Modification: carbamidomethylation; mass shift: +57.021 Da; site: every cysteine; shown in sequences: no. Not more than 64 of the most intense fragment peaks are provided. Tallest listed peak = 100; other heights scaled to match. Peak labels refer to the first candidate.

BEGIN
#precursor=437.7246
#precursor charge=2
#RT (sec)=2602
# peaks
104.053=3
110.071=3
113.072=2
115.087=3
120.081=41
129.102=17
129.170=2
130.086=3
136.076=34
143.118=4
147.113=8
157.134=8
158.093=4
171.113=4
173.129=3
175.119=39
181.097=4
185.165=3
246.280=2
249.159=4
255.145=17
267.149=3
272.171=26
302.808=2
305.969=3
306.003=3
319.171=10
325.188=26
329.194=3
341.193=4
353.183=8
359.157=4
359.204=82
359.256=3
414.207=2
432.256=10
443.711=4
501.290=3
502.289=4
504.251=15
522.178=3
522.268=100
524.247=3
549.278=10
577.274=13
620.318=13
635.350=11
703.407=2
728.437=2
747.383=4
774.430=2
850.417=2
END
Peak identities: 522.268 -> y4+ | 359.204 -> y3+ | 175.119 -> y1+ | 136.076 -> Y immonium | 325.188 -> a4+ | 272.171 -> y2+ | 255.145 -> y2-NH3+ | 635.350 -> y5+ | 353.183 -> b4+ | 341.193 -> y3-H2O+ | 158.093 -> y1-NH3+
Candidate sequences:
  [-17.0265]-QGALYSPR: very strong
Theoretical neutral mass: 873.4345 Da | Precursor error: +0.2 ppm | Intensity explained: 60% | Cleavages seen: 5 of 7 | Protein match: Isochorismatase (CD630_14010, Q18BR6) | Residues: 45-52 | Taxon: Clostridioides difficile
Probable co-eluting peptide: REAGYIGMIGSR [z=3] - 319.171 -> y3+ | 414.207 -> b4+ | 432.256 -> y4+ | 577.274 -> b5+ | 620.318 -> y6+ | 747.383 -> b7+

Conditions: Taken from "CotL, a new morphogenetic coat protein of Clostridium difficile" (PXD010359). Origin (species): Clostridioides difficile 630. Recorded for this sample: strain: 630; material: spores; extract: total spore proteins, urea 8 M. Proteins were digested with trypsin. MS/MS on Q Exactive HF, fragmentation by HCD.